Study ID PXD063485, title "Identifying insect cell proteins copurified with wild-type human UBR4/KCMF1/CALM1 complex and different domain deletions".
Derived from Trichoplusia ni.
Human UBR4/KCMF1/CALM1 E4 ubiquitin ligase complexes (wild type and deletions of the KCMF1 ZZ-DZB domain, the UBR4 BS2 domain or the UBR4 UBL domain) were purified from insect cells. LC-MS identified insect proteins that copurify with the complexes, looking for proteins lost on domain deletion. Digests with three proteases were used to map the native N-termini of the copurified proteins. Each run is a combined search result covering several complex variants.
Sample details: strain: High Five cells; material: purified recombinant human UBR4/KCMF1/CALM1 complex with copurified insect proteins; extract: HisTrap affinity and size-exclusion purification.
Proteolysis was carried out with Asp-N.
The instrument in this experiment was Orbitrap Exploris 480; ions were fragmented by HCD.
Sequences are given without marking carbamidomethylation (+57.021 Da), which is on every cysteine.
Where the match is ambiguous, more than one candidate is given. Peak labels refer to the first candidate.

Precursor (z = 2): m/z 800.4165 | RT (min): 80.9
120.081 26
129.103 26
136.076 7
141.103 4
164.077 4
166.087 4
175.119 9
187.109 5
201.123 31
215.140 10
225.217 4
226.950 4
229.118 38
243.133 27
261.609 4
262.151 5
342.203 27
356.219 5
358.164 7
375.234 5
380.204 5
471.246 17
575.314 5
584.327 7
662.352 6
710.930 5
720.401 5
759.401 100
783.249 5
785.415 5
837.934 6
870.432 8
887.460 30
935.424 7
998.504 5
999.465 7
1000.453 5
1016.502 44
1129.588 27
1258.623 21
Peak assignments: {"y1 +R": 175.119, "y2 +S": 262.151, "y3 +I": 375.234, "y5 +AE": 575.314, "y6 +S": 662.352, "y7 +P": 759.401, "y7²⁺": 380.204, "y8 +Q": 887.460, "y9 +E": 1016.502, "y10 +L": 1129.588, "y11 +E": 1258.623, "b2 +DI": 229.118, "b3 +L": 342.203, "b4 +E": 471.246, "b5 +L": 584.327, "y8-NH3": 870.432, "a2": 201.123, "internal LE-CO": 215.140, "internal LE": 243.133, "internal ILE": 356.219}
Best candidate: DILELEQPSAEISR - 0.99
PTMs: none; Calculated monoisotopic mass: 1598.8152 Da; Matched intensity: 75%; Backbone bonds with an ion: 11 of 13; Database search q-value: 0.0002; Species: Trichoplusia ni; Precursor neutral mass: 1598.818 Da; Stretches of unproven order: D1-I2, A10-E11